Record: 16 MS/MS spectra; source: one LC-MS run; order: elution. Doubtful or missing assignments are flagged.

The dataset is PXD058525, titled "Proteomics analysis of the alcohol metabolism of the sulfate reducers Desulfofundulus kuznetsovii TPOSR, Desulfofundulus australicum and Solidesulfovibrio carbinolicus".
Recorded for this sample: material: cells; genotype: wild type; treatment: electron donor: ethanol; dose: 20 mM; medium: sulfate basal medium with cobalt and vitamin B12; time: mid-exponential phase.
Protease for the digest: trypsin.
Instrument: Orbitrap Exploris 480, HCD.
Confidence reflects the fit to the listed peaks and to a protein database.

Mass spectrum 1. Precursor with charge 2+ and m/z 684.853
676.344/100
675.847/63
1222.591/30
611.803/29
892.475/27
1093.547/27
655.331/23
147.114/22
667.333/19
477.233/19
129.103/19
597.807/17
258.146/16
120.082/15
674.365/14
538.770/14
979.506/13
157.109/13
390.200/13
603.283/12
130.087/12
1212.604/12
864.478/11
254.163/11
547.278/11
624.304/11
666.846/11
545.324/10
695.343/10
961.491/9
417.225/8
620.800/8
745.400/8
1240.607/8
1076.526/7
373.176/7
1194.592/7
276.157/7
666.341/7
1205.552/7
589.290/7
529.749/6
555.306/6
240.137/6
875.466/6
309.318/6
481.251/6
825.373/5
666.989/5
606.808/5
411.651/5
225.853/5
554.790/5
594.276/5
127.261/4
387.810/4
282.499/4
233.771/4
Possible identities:
1. RPYKEAFSNEK - 0.99
Modified residues: none; Intensity explained: 76%; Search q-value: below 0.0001
Fragment ions: 147.114 (y1) | 276.157 (y2) | 390.200 (y3) | 477.233 (y4) | 624.304 (y5) | 695.343 (y6) | 1212.604 (y10) | 606.808 (y10^2) | 254.163 (b2) | 417.225 (b3) | 545.324 (b4) | 674.365 (b5) | 745.400 (b6) | 892.475 (b7) | 979.506 (b8) | 1093.547 (b9) | 547.278 (b9^2) | 1222.591 (b10) | 611.803 (b10^2) | 129.103 (y1-H2O) | 130.087 (y1-NH3) | 258.146 (y2-H2O) | 373.176 (y3-NH3) | 1194.592 (y10-H2O) | 961.491 (b8-H2O) | 481.251 (b8-H2O^2) | 1076.526 (b9-NH3) | 538.770 (b9-NH3^2) | 1205.552 (b10-NH3) | 603.283 (b10-NH3^2) | 864.478 (a7) | 675.847 (precursor-H2O^2) | 676.344 (precursor-NH3^2) | 120.082 (imm. F)

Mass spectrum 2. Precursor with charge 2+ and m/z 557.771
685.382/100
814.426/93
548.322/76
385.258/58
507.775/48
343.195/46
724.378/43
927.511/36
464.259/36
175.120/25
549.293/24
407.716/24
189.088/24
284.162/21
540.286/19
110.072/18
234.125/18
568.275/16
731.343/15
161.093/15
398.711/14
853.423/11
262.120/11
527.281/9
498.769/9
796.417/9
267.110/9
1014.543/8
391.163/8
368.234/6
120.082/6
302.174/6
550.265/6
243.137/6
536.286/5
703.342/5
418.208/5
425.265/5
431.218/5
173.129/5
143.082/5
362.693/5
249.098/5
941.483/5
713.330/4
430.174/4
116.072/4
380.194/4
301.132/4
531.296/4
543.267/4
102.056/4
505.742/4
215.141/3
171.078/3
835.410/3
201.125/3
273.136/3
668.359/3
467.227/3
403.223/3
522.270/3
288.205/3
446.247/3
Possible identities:
1. NFEPSDHLR - 0.99
Modified residues: none; Intensity explained: 17%; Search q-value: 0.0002
Fragment ions: 175.120 (y1) | 288.205 (y2) | 425.265 (y3) | 724.378 (y6) | 362.693 (y6^2) | 853.423 (y7) | 262.120 (b2) | 391.163 (b3) | 835.410 (y7-H2O) | 418.208 (y7-H2O^2) | 234.125 (a2) | 102.056 (imm. E) | 110.072 (imm. H) | 120.082 (imm. F)
Another precursor seems to contribute: TSIEHYPIR, 2+, precursor 558.30. Ions: 189.088 (b2) | 302.174 (b3) | 385.258 (y3) | 431.218 (b4) | 548.322 (y4) | 568.275 (b5) | 685.382 (y5) | 731.343 (b6) | 814.426 (y6) | 927.511 (y7) | 941.483 (b8) | 1014.543 (y8)

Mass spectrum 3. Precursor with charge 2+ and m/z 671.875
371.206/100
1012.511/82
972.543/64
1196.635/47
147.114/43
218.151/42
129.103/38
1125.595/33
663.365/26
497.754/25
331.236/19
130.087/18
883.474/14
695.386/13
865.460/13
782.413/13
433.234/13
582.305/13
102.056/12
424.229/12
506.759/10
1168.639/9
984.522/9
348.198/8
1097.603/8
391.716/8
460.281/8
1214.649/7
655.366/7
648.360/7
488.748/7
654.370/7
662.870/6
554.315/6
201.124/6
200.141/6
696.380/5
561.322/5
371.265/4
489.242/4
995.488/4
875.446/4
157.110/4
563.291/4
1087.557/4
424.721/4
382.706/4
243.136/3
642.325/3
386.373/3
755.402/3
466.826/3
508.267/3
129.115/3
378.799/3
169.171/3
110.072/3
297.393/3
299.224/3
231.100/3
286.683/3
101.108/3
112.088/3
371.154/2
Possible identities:
1. RVDPNLSTELAK - 0.99
Modified residues: none; Intensity explained: 87%; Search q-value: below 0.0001
Fragment ions: 147.114 (y1) | 218.151 (y2) | 331.236 (y3) | 460.281 (y4) | 561.322 (y5) | 648.360 (y6) | 972.543 (y9) | 371.206 (b3) | 582.305 (b5) | 695.386 (b6) | 348.198 (b6^2) | 782.413 (b7) | 391.716 (b7^2) | 883.474 (b8) | 1012.511 (b9) | 506.759 (b9^2) | 1125.595 (b10) | 1196.635 (b11) | 129.103 (y1-H2O) | 130.087 (y1-NH3) | 200.141 (y2-H2O) | 201.124 (y2-NH3) | 1168.639 (y11-H2O) | 382.706 (b7-H2O^2) | 865.460 (b8-H2O) | 433.234 (b8-H2O^2) | 995.488 (b9-NH3) | 497.754 (b9-H2O^2) | 129.115 (a1) | 984.522 (a9) | 1097.603 (a10) | 662.870 (precursor-H2O^2) | 663.365 (precursor-NH3^2) | 231.100 (internal TE) | 243.136 (internal EL) | 101.108 (imm. K) | 102.056 (imm. E) | 112.088 (imm. R-NH3)

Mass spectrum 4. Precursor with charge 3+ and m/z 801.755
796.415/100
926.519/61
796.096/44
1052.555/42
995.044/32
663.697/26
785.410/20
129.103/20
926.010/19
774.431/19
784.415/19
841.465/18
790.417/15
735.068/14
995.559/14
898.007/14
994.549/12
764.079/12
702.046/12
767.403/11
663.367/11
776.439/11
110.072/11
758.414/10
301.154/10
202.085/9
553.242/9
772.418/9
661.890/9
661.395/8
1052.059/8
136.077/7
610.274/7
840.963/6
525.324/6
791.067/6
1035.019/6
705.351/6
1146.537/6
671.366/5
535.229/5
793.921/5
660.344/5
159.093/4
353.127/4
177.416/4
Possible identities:
1. NSVDHGIETEAERIAAGKPPVGR - 0.90
Modified residues: none; Intensity explained: 16%; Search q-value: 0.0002
Fragment ions: 525.324 (y5) | 661.395 (y13^2) | 776.439 (y15^2) | 840.963 (y16^2) | 926.010 (y18^2) | 994.549 (y19^2) | 1052.059 (y20^2) | 202.085 (b2) | 301.154 (b3) | 553.242 (b5) | 535.229 (b5-H2O) | 110.072 (imm. H)

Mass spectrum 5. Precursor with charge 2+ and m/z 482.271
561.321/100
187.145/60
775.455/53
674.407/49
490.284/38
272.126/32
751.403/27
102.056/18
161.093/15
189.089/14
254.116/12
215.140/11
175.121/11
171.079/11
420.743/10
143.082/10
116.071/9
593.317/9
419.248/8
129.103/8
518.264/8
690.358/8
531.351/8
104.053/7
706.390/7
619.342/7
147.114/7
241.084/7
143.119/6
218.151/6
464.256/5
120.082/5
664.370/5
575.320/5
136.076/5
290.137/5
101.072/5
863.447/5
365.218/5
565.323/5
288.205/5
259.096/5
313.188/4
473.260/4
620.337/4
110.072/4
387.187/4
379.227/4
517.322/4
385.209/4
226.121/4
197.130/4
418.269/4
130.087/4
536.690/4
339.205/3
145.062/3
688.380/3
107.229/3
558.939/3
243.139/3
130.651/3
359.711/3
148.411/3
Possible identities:
1. STTIAAMLR - 0.50
2. STTLAAMLR - 0.50
Fragment ions, assuming the first: 175.121 (y1) | 288.205 (y2) | 419.248 (y3) | 490.284 (y4) | 561.321 (y5) | 674.407 (y6) | 775.455 (y7) | 189.089 (b2) | 290.137 (b3) | 379.227 (y7-H2O^2) | 171.079 (b2-H2O) | 272.126 (b3-H2O) | 385.209 (b4-H2O) | 161.093 (a2) | 143.082 (internal AA) | 187.145 (internal TI-CO) | 197.130 (internal TI-H2O) | 215.140 (internal TI) | 104.053 (imm. M)

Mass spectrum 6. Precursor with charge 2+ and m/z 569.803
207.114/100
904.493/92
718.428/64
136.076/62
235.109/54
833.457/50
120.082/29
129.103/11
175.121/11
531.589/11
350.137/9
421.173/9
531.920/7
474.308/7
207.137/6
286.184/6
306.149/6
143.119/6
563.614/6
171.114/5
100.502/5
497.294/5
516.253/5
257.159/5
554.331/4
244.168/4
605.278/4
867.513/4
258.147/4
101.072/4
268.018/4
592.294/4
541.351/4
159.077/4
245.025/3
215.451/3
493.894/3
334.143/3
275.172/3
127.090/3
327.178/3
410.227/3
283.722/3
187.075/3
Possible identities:
1. AYADFPSIVR - 0.99
Modified residues: none; Intensity explained: 81%; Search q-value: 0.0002
Fragment ions: 175.121 (y1) | 474.308 (y4) | 286.184 (y5^2) | 718.428 (y6) | 833.457 (y7) | 904.493 (y8) | 235.109 (b2) | 306.149 (b3) | 421.173 (b4) | 257.159 (y2-NH3) | 554.331 (y5-NH3) | 207.114 (a2) | 159.077 (internal AD-CO) | 187.075 (internal AD) | 334.143 (internal ADF) | 350.137 (internal YAD) | 120.082 (imm. F) | 136.076 (imm. Y)

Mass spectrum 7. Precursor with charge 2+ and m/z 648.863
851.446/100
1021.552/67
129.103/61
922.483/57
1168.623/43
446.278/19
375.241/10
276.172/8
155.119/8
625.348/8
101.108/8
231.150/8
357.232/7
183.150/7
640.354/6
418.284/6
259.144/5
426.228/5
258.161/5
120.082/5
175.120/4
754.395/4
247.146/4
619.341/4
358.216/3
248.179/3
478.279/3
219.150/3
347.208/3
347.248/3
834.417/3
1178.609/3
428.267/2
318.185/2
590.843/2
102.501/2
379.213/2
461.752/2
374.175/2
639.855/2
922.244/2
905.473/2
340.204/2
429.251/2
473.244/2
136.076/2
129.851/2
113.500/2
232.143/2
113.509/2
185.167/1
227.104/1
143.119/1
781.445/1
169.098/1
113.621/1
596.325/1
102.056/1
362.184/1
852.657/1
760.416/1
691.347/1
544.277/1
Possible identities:
1. KFVAPEFVFGR - 0.99
Modified residues: none; Intensity explained: 77%; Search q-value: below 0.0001
Fragment ions: 175.120 (y1) | 232.143 (y2) | 379.213 (y3) | 478.279 (y4) | 625.348 (y5) | 754.395 (y6) | 851.446 (y7) | 426.228 (y7^2) | 922.483 (y8) | 461.752 (y8^2) | 1021.552 (y9) | 1168.623 (y10) | 276.172 (b2) | 375.241 (b3) | 446.278 (b4) | 362.184 (y3-NH3) | 834.417 (y7-NH3) | 258.161 (b2-H2O) | 259.144 (b2-NH3) | 357.232 (b3-H2O) | 358.216 (b3-NH3) | 428.267 (b4-H2O) | 429.251 (b4-NH3) | 101.108 (a1) | 248.179 (a2) | 347.248 (a3) | 418.284 (a4) | 639.855 (precursor-H2O^2) | 640.354 (precursor-NH3^2) | 169.098 (internal AP) | 219.150 (internal FV-CO) | 227.104 (internal PE) | 247.146 (internal FV) | 318.185 (internal FVA) | 374.175 (internal PEF) | 473.244 (internal PEFV) | 102.056 (imm. E) | 120.082 (imm. F)

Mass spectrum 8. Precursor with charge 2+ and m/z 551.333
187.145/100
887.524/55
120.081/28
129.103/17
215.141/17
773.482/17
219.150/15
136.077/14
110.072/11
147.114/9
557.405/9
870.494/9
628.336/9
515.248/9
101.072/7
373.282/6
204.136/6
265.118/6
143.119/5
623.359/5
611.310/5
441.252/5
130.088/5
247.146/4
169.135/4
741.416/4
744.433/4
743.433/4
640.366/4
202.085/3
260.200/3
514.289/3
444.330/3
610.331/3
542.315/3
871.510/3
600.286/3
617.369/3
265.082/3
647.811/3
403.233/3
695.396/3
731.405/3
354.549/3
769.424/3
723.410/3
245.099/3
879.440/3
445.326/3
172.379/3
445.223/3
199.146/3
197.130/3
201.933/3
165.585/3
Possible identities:
1. TLNSELALLK - 0.99
Modified residues: none; Intensity explained: 54%; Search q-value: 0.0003
Fragment ions: 147.114 (y1) | 260.200 (y2) | 373.282 (y3) | 557.405 (y5) | 773.482 (y7) | 887.524 (y8) | 215.141 (b2) | 129.103 (y1-H2O) | 130.088 (y1-NH3) | 870.494 (y8-NH3) | 197.130 (b2-H2O) | 187.145 (a2) | 202.085 (internal NS)

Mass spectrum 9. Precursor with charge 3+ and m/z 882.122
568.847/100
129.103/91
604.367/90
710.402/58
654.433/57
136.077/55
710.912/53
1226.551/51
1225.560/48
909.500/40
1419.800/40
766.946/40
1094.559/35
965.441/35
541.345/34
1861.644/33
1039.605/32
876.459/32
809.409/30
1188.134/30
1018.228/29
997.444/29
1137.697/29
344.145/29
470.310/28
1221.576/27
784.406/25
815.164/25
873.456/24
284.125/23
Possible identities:
1. YGGYQGMAHFLPDAPAGEKLAVVPR - 0.90
Modified residues: none; Intensity explained: 46%; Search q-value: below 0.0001
Fragment ions: 470.310 (y4) | 541.345 (y5) | 654.433 (y6) | 568.847 (y11^2) | 604.367 (y12^2) | 1419.800 (y14) | 710.402 (y14^2) | 766.946 (y15^2) | 1225.560 (b11) | 284.125 (internal PDA) | 136.077 (imm. Y)

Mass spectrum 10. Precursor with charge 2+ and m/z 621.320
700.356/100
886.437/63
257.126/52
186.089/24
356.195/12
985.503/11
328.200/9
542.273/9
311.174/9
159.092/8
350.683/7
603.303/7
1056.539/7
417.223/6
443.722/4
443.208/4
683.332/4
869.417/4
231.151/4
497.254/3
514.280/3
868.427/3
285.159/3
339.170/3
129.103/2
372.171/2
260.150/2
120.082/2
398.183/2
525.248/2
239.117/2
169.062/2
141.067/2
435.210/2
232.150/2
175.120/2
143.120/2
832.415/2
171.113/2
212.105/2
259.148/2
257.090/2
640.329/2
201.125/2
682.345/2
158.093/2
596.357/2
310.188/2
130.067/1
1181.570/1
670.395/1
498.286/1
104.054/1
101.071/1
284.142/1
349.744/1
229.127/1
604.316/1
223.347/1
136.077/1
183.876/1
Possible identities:
1. ANAVWPWGQGR - 0.99
Modified residues: none; Intensity explained: 85%; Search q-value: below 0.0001
Fragment ions: 175.120 (y1) | 417.223 (y4) | 603.303 (y5) | 700.356 (y6) | 350.683 (y6^2) | 886.437 (y7) | 443.722 (y7^2) | 985.503 (y8) | 1056.539 (y9) | 186.089 (b2) | 257.126 (b3) | 356.195 (b4) | 542.273 (b5) | 683.332 (y6-NH3) | 869.417 (y7-NH3) | 435.210 (y7-NH3^2) | 169.062 (b2-NH3) | 239.117 (b3-H2O) | 339.170 (b4-NH3) | 525.248 (b5-NH3) | 158.093 (a2) | 328.200 (a4) | 514.280 (a5) | 143.120 (internal AV-CO) | 171.113 (internal AV) | 284.142 (internal WP) | 285.159 (internal NAV) | 372.171 (internal WGQ) | 101.071 (imm. Q) | 159.092 (imm. W)

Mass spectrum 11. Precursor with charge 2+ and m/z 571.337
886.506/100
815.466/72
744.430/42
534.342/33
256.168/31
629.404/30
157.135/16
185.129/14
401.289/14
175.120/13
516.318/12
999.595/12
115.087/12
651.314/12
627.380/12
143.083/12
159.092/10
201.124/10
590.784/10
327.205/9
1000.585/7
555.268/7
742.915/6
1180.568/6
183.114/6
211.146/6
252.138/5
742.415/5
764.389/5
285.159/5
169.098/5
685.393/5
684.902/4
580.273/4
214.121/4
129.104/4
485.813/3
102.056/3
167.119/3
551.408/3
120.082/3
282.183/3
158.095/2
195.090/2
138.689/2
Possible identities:
1. AAIAADLDILR - 0.99
Modified residues: none; Intensity explained: 67%; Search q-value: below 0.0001
Fragment ions: 175.120 (y1) | 401.289 (y3) | 516.318 (y4) | 629.404 (y5) | 744.430 (y6) | 815.466 (y7) | 886.506 (y8) | 999.595 (y9) | 143.083 (b2) | 256.168 (b3) | 327.205 (b4) | 158.095 (y1-NH3) | 115.087 (a2) | 157.135 (internal AI-CO) | 185.129 (internal AI)

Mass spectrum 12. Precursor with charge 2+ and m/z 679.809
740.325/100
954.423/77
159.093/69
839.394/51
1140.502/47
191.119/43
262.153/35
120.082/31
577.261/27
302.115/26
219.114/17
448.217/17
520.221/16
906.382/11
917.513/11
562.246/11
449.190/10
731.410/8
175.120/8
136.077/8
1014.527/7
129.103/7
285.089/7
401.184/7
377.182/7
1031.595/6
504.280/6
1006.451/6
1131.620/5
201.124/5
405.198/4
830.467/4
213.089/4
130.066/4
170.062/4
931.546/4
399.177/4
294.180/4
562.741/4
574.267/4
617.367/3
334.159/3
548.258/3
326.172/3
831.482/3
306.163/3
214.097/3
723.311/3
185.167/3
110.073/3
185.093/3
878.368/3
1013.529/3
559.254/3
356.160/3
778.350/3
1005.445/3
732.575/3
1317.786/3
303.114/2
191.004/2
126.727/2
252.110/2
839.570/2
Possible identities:
1. AFWDVYEADSR - 0.99
Modified residues: none; Intensity explained: 77%; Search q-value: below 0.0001
Fragment ions: 175.120 (y1) | 262.153 (y2) | 377.182 (y3) | 448.217 (y4) | 577.261 (y5) | 740.325 (y6) | 839.394 (y7) | 954.423 (y8) | 1140.502 (y9) | 219.114 (b2) | 405.198 (b3) | 520.221 (b4) | 559.254 (y5-H2O) | 562.246 (y9-NH3^2) | 191.119 (a2) | 302.115 (internal WD) | 306.163 (internal FW-CO) | 334.159 (internal FW) | 401.184 (internal WDV) | 548.258 (internal FWDV) | 120.082 (imm. F) | 136.077 (imm. Y) | 159.093 (imm. W)
Another precursor seems to contribute: NHFASYGEVLSVNLITDR, 3+, precursor 679.02. Ions: 252.110 (b2) | 399.177 (b3) | 504.280 (y4) | 617.367 (y5) | 731.410 (y6) | 906.382 (b8) | 917.513 (y8) | 1005.445 (b9)

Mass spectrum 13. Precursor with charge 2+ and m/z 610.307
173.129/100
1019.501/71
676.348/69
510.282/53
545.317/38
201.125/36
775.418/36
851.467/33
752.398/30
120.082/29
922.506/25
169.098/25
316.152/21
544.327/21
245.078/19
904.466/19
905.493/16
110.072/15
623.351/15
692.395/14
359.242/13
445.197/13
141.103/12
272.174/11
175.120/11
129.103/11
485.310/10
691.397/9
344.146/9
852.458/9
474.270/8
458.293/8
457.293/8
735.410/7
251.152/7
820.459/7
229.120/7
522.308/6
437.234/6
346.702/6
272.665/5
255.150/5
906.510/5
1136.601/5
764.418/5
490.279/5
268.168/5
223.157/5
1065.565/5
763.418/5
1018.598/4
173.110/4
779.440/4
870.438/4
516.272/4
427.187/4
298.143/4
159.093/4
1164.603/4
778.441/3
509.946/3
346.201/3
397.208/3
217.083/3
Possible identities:
1. SLDEVMADLAR - 0.99
Modified residues: none; Intensity explained: 39%; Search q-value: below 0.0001
Fragment ions: 175.120 (y1) | 359.242 (y3) | 474.270 (y4) | 676.348 (y6) | 775.418 (y7) | 904.466 (y8) | 201.125 (b2) | 316.152 (b3) | 445.197 (b4) | 298.143 (b3-H2O) | 427.187 (b4-H2O) | 173.129 (a2) | 217.083 (internal DE-CO) | 229.120 (internal LD) | 245.078 (internal DE) | 344.146 (internal DEV)
Another precursor seems to contribute: WLHLIDLDGAFSGKPR, 3+, precursor 609.00. Ions: 272.174 (y2) | 437.234 (b3) | 457.293 (y4) | 544.327 (y5) | 691.397 (y6)

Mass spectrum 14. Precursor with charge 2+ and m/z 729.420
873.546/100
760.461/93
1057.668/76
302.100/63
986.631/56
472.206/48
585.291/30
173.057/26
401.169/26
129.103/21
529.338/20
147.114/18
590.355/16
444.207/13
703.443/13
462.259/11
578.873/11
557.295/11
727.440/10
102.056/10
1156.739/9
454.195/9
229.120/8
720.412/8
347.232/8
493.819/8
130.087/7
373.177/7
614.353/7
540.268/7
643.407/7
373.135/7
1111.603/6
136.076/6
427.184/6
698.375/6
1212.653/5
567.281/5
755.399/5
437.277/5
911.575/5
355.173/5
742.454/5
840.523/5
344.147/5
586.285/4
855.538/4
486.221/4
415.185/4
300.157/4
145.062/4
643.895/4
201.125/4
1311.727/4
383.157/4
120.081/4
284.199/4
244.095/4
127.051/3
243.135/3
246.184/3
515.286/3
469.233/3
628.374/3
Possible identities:
1. QVLDEAVSALALTK - 0.60
Fragment ions: 147.114 (y1) | 703.443 (y7) | 873.546 (y9) | 437.277 (y9^2) | 585.291 (b5) | 755.399 (b7) | 1311.727 (b13) | 129.103 (y1-H2O) | 130.087 (y1-NH3) | 855.538 (y9-H2O) | 567.281 (b5-H2O) | 557.295 (a5) | 720.412 (precursor-H2O^2) | 300.157 (internal EAV) | 415.185 (internal DEAV) | 102.056 (imm. E)

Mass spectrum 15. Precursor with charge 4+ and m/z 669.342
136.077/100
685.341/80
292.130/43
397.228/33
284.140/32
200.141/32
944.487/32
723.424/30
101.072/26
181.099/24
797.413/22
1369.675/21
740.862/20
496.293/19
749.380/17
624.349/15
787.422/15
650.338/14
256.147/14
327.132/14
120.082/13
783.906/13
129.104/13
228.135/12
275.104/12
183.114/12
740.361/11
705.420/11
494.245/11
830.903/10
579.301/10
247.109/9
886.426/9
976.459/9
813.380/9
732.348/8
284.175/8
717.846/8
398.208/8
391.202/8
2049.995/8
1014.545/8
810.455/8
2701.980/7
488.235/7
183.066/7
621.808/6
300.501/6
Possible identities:
1. QVPWLVYQYQPDNVFFSHAAHK - 0.90
Modified residues: none; Intensity explained: 82%; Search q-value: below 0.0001
Fragment ions: 284.175 (y2) | 650.338 (y6) | 797.413 (y7) | 944.487 (y8) | 579.301 (y10^2) | 1369.675 (y12) | 685.341 (y12^2) | 749.380 (y13^2) | 830.903 (y14^2) | 976.459 (y16^2) | 228.135 (b2) | 624.349 (b5) | 723.424 (b6) | 1014.545 (b8) | 129.104 (y1-H2O) | 740.361 (y13-H2O^2) | 740.862 (y13-NH3^2) | 886.426 (y15-NH3^2) | 494.245 (b4-NH3) | 705.420 (b6-H2O) | 101.072 (a1) | 200.141 (a2) | 256.147 (internal PW-CO) | 284.140 (internal PW) | 292.130 (internal YQ) | 327.132 (internal PDN) | 391.202 (internal VYQ) | 397.228 (internal PWL) | 496.293 (internal VPWL) | 787.422 (internal PWLVYQ) | 120.082 (imm. F) | 136.077 (imm. Y)

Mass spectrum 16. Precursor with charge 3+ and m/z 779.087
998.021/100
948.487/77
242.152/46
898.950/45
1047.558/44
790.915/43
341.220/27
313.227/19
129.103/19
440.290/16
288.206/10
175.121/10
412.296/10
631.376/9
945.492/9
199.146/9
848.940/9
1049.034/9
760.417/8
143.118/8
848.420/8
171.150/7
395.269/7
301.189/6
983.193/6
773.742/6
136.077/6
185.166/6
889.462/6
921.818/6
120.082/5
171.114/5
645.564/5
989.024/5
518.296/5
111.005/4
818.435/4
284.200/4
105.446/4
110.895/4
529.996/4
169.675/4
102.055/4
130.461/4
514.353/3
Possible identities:
1. AGIVVVTDFRGMTVEELTELR - 0.99
Modified residues: none; Intensity explained: 80%; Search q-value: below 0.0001
Fragment ions: 175.121 (y1) | 288.206 (y2) | 518.296 (y4) | 631.376 (y5) | 760.417 (y6) | 889.462 (y7) | 790.915 (y13^2) | 848.420 (y14^2) | 898.950 (y15^2) | 948.487 (y16^2) | 998.021 (y17^2) | 1047.558 (y18^2) | 242.152 (b3) | 341.220 (b4) | 440.290 (b5) | 989.024 (y17-H2O^2) | 313.227 (a4) | 412.296 (a5) | 143.118 (internal GI-CO) | 171.114 (internal GI) | 171.150 (internal VV-CO) | 199.146 (internal VV) | 102.055 (imm. E) | 120.082 (imm. F)